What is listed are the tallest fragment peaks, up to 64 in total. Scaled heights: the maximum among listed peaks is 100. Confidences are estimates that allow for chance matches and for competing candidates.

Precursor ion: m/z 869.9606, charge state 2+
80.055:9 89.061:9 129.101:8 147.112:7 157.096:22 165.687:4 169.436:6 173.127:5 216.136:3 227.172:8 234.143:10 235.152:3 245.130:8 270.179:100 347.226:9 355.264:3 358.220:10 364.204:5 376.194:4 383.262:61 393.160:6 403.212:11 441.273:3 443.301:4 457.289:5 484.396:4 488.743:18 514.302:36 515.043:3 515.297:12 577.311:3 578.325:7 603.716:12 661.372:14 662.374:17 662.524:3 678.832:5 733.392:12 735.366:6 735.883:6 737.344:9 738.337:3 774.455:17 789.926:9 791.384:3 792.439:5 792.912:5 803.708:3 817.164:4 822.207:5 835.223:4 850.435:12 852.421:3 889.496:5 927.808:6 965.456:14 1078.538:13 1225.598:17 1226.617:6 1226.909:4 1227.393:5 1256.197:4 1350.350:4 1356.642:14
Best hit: (+43.01)-ILLMFLDIC(+57.02)TELSK [90%]
Monoisotopic mass: 1737.9045 Da | Error: +1.2 ppm | Share of listed intensity explained: 61% | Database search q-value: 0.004 | Residues whose order the peaks leave open: T10-E11
Fragment matches: y_1 +K at 147.112, y_2 +S at 234.143, y_3 +L at 347.226, y_5 +TE at 577.311, y_6 +C(+57.02) at 737.344, y_7 +I at 850.435, y_8 +D at 965.456, y_9 +L at 1078.538, y_10 +F at 1225.598, y_11 +M at 1356.642, y_11++ at 678.832, y_12++ +L at 735.366, b_1 +(+43.01)-I at 157.096, b_2 +L at 270.179, b_3 +L at 383.262, b_4 +M at 514.302, b_5 +F at 661.372, b_6 +L at 774.455, y_2-H2O at 216.136, a_1 at 129.101, a_3 at 355.264, internal LL at 227.172, internal LM at 245.130

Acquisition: The biological source of the sample is Equus caballus. The digesting enzyme was trypsin. Precursor fragmentation: CID.